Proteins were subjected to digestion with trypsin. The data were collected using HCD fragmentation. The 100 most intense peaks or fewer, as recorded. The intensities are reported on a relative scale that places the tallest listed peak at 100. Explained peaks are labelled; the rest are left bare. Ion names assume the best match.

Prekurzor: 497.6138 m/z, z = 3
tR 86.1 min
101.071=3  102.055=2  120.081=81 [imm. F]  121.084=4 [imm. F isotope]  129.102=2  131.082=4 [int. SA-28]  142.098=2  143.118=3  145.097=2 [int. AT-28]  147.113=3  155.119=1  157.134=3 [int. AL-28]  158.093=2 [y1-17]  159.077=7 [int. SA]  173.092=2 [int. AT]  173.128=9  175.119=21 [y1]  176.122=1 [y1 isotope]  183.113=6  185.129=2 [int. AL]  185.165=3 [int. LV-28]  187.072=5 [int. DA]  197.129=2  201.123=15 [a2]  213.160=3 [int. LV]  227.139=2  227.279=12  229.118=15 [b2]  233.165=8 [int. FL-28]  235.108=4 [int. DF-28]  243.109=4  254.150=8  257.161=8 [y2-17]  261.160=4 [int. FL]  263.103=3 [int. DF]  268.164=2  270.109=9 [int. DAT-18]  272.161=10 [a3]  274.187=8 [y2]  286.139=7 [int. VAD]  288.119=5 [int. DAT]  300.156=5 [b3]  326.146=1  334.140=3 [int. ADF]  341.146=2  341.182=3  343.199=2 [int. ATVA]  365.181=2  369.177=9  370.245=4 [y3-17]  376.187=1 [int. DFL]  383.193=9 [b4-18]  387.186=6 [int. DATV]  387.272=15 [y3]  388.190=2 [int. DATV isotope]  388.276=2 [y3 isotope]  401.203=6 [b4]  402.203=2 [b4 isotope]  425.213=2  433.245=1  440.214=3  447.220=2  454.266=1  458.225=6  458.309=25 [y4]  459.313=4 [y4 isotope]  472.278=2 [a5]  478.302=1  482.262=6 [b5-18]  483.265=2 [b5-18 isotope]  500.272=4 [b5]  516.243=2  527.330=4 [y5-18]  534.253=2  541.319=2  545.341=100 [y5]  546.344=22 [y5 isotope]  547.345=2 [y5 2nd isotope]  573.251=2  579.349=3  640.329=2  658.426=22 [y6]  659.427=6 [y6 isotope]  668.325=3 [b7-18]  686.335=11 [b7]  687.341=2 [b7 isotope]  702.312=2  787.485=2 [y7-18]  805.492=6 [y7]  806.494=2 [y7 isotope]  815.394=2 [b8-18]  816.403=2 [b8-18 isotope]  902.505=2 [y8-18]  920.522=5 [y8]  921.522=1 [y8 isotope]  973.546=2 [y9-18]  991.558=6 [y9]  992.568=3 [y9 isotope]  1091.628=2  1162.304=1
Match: IDATVADFLSALVR
Match confidence: almost certain, 99%
PTMs: none; Mass error: +3.7 ppm; Explained intensity: 83%; Cleavages seen: 12 of 13